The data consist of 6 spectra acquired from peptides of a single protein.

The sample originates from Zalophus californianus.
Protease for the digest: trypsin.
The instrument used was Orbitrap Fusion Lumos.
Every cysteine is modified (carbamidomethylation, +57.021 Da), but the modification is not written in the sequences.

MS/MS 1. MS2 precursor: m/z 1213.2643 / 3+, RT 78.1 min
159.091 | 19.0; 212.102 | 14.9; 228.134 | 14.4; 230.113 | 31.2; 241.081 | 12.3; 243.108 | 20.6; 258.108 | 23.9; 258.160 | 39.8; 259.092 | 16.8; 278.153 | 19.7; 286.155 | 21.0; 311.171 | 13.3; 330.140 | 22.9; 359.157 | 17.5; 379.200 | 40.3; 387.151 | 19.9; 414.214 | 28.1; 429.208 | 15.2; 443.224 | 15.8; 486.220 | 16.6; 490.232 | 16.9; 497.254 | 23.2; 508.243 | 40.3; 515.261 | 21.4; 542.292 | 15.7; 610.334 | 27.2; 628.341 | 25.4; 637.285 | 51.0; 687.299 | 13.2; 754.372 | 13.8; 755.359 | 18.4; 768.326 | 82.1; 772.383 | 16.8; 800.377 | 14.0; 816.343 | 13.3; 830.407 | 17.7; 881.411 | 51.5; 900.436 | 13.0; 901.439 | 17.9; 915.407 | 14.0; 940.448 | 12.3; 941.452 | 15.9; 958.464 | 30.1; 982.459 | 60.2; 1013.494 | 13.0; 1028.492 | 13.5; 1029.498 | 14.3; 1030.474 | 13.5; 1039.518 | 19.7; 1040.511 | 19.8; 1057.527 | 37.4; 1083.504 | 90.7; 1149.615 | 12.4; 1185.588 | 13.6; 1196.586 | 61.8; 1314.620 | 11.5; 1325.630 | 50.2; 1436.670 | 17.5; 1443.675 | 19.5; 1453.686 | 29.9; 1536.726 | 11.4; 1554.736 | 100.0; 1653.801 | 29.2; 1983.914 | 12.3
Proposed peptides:
- WVQTLSDQVQEEVLSNQVTQELTTLMEETMK (prob. 0.99)
Peak assignments: W immonium = 159.091, internal QT-H2O = 212.102, internal VQ = 228.134, internal QT = 230.113, internal EE-H2O = 241.081, internal NQ = 243.108, internal QE = 258.108, a2 = 258.160, internal EE = 259.092, y2 = 278.153, b2 = 286.155, internal SNQ = 330.140, internal TQE = 359.157, y3 = 379.200, internal QEE = 387.151, b3 = 414.214, internal SNQV = 429.208, internal LSNQ = 443.224, internal VQEE = 486.220, y4-H2O = 490.232, b4-H2O = 497.254, y4 = 508.243, b4 = 515.261, b5-H2O = 610.334, b5 = 628.341, y5 = 637.285, y6 = 768.326, b7 = 830.407, y7 = 881.411, b8-H2O = 940.448, b8 = 958.464, y8 = 982.459, b9-H2O = 1039.518, b9-NH3 = 1040.511, b9 = 1057.527, y9 = 1083.504, b10 = 1185.588, y10 = 1196.586, b11 = 1314.620, y11 = 1325.630, y12-NH3 = 1436.670, b12 = 1443.675, y12 = 1453.686, y13-H2O = 1536.726, y13 = 1554.736, y14 = 1653.801

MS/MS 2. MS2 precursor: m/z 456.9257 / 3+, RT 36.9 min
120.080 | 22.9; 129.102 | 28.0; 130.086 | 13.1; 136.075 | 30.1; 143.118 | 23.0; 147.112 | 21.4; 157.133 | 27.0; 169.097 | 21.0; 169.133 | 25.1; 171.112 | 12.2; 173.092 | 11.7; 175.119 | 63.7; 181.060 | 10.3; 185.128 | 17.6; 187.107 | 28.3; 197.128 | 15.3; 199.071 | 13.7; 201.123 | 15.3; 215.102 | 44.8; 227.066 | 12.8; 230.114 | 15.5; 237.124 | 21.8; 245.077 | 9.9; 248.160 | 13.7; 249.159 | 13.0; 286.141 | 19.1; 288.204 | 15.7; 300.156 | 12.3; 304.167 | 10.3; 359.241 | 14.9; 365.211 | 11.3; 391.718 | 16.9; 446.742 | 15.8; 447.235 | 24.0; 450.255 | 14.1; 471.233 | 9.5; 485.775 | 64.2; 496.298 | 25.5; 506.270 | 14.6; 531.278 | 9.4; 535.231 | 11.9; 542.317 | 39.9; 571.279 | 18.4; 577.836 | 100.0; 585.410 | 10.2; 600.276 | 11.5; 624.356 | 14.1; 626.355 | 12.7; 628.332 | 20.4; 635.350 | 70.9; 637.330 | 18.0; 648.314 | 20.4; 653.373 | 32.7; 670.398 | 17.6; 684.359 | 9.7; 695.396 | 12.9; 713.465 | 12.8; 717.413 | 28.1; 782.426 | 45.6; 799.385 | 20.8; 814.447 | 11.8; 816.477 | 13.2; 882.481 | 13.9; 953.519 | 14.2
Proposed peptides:
- VDALATQPLRER (prob. 0.99)
Peak assignments: y1 = 175.119, a2 = 187.107, b2 = 215.102, b3 = 286.141, internal DAL = 300.156, y7++ = 450.255, y8++ = 485.775, y9++ = 542.317, y10++ = 577.836, y11++ = 635.350, y5-NH3 = 653.373, y5 = 670.398, y7-NH3 = 882.481, y8-NH3 = 953.519

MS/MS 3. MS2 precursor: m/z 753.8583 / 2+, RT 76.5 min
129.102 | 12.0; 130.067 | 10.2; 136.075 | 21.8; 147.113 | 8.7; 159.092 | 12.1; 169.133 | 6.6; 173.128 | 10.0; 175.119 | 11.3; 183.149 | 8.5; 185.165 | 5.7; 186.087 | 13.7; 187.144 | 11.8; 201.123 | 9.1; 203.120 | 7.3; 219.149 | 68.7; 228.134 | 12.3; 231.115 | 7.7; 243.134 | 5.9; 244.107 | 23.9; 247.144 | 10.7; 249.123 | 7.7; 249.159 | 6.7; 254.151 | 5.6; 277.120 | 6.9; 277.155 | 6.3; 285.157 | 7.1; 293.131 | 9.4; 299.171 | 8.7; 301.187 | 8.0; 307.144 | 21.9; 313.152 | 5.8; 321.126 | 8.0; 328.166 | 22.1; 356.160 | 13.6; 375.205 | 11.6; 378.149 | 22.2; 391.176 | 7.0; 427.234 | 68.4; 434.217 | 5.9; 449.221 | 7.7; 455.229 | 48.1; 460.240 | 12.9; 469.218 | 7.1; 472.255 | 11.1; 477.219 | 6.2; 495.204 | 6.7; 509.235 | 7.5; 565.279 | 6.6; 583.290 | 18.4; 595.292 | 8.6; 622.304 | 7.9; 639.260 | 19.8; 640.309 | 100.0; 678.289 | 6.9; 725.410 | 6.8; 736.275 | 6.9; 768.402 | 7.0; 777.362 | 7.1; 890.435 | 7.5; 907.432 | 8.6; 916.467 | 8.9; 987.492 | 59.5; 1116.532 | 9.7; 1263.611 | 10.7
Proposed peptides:
- GWFEPLVEDMQR (prob. 0.99)
Peak assignments: W immonium = 159.092, y1 = 175.119, b2 = 244.107, b3 = 391.176, y3 = 434.217, y5 = 678.289, y6 = 777.362, y7 = 890.435, y8 = 987.492, y9 = 1116.532, y10 = 1263.611

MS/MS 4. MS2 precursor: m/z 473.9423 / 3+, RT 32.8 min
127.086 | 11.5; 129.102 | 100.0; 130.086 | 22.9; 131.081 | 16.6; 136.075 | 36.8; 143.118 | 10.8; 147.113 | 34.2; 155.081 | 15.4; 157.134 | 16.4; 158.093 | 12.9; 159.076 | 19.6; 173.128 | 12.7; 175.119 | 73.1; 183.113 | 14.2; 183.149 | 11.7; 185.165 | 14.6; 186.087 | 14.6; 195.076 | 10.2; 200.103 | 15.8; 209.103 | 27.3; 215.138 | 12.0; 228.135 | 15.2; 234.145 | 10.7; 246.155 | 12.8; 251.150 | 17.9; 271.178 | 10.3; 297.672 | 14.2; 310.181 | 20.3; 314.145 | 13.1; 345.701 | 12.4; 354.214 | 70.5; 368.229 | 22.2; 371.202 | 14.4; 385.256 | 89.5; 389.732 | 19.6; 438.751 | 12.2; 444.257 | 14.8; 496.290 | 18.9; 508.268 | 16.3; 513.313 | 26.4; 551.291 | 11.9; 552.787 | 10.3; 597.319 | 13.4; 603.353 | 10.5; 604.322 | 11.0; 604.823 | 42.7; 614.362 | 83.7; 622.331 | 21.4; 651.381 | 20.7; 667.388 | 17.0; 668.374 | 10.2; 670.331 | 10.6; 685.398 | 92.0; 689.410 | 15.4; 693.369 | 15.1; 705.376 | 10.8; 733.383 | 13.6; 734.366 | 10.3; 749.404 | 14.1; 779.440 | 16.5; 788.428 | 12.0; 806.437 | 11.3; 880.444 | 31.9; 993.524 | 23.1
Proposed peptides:
- HAKVDALATQPLR (prob. 0.99)
Peak assignments: y1-NH3 = 158.093, y1 = 175.119, b2 = 209.103, y2-NH3 = 271.178, y3-NH3 = 368.229, y3 = 385.256, y4-NH3 = 496.290, y4 = 513.313, b5 = 551.291, b6-H2O = 604.322, y5 = 614.362, b6 = 622.331, y6-H2O = 667.388, y6-NH3 = 668.374, y6 = 685.398

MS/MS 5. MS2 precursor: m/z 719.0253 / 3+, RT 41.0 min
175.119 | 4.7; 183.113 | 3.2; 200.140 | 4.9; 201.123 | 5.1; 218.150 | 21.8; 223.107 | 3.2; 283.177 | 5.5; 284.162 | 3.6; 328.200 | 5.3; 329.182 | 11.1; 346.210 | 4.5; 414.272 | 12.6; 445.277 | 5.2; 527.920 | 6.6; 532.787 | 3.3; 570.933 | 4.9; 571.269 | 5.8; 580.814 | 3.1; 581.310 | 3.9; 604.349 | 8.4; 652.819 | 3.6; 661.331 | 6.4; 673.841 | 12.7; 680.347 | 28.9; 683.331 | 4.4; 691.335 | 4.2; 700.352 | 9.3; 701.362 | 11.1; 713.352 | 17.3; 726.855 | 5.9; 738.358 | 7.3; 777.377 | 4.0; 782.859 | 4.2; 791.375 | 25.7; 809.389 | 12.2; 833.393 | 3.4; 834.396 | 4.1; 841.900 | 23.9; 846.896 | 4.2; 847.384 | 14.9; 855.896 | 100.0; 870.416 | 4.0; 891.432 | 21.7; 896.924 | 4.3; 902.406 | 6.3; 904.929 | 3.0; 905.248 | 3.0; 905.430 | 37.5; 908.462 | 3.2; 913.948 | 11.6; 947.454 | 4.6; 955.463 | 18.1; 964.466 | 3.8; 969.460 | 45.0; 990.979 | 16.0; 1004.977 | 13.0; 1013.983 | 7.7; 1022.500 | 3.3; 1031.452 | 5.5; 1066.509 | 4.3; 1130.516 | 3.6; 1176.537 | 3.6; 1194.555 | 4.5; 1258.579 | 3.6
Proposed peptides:
- ARSHLDEVREQMEEVQAK (prob. 0.99)
Peak assignments: y2-H2O = 200.140, y2-NH3 = 201.123, y2 = 218.150, y3-H2O = 328.200, y3-NH3 = 329.182, y3 = 346.210, y4 = 445.277, b9++ = 532.787, b11-NH3++ = 652.819, b11++ = 661.331, y11++ = 673.841, b6 = 680.347, p-NH3+++ = 713.352, b12++ = 726.855, y12++ = 738.358, b13-NH3++ = 782.859, b13++ = 791.375, b7 = 809.389, y7 = 834.396, b14-H2O++ = 846.896, b14-NH3++ = 847.384, b14++ = 855.896, b8-NH3 = 891.432, b15-NH3++ = 896.924, b15++ = 905.430, b8 = 908.462, y16-H2O++ = 955.463, y16++ = 964.466, b16++ = 969.460, b17++ = 1004.977

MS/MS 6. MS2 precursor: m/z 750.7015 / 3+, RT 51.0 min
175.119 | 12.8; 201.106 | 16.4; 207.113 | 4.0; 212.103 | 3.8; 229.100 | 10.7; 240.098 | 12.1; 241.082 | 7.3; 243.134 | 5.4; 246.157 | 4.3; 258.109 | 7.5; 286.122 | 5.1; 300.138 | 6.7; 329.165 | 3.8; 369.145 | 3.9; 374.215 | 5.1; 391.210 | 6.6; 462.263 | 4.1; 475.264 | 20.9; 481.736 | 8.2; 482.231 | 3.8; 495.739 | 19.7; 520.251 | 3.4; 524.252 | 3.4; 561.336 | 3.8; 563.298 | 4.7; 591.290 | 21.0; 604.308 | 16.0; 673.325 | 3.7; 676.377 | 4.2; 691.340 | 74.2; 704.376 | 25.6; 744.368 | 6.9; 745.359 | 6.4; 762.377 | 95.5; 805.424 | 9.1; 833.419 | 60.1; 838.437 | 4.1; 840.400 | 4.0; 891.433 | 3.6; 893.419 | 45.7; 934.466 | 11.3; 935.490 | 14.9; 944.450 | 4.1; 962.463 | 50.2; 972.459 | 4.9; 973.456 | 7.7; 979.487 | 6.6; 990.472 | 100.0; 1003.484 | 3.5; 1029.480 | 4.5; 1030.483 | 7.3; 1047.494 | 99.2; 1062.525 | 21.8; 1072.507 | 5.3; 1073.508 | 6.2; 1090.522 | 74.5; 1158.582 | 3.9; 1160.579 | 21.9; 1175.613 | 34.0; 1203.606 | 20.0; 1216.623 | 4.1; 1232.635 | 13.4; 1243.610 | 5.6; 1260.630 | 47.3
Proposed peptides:
- AYRAELEEQLGPMASETQAR (prob. 0.99)
Peak assignments: y1 = 175.119, internal PM-CO = 201.106, a2 = 207.113, internal PM = 229.100, internal EQ-H2O = 240.098, internal EL = 243.134, y2 = 246.157, internal EQ = 258.109, internal GPM = 286.122, internal PMA = 300.138, y3 = 374.215, b3 = 391.210, y4 = 475.264, b8++ = 481.736, y9++ = 495.739, internal YRAE = 520.251, y10++ = 524.252, a5 = 563.298, b5 = 591.290, y5 = 604.308, y6-H2O = 673.325, a6 = 676.377, y6 = 691.340, b6 = 704.376, y7-H2O = 744.368, y7 = 762.377, a7 = 805.424, b7 = 833.419, y8 = 893.419, a8 = 934.466, b8-H2O = 944.450, b8 = 962.463, y9-H2O = 972.459, y9 = 990.472, y10-H2O = 1029.480, y10 = 1047.494, a9 = 1062.525, b9-H2O = 1072.507, b9-H2O M+1 = 1073.508, b9 = 1090.522, y11 = 1160.579, a10 = 1175.613, b10 = 1203.606, a11 = 1232.635, b11-NH3 = 1243.610, b11 = 1260.630

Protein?
Apolipoprotein E (APOE, Q7M2U7).

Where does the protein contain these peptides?
WVQTLSDQVQEEVLSNQVTQELTTLMEETMK (69-99), AYRAELEEQLGPMASETQAR (103-122), HAKVDALATQPLR (222-234), VDALATQPLRER (225-236), ARSHLDEVREQMEEVQAK (255-272), GWFEPLVEDMQR (293-304).

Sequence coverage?
Coverage = 96/329 residues = 29%.